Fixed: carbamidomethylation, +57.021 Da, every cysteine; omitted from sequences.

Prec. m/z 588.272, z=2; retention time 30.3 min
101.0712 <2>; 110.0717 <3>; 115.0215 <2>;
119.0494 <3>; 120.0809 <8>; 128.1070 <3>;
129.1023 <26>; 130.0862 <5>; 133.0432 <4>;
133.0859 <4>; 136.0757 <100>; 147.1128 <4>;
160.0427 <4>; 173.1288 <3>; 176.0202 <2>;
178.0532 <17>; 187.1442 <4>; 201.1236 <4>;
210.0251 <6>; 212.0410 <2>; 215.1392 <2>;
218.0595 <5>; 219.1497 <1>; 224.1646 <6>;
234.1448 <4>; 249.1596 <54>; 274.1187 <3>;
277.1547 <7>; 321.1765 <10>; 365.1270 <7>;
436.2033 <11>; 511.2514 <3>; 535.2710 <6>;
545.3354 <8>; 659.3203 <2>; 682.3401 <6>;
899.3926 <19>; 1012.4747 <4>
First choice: YLGCFVDSSK
Confidence: 0.99
PTMs: only the fixed ones
Formula: C52H78N12O17S
Calculated monoisotopic mass: 1174.5329 Da
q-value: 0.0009
Order not shown by the fragments: G3-C4
Assignments: 136.08: Imm-Y; 249.16: a2; 129.10: y1-H2O; 899.39: y8; 436.20: y4; 321.18: y3; 120.08: Imm-F; 365.13: int GCF; 277.15: b2; 535.27: y5; 682.34: y6; 218.06: int GC; 130.09: y1-NH3; 234.14: y2; 133.04: Imm-C(cam); 147.11: y1; 1012.47: y9

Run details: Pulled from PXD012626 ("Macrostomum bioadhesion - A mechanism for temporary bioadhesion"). Sample source (organism): Macrostomum lignano. Peptides were produced with trypsin as the protease. Instrument and fragmentation method: Q Exactive, HCD.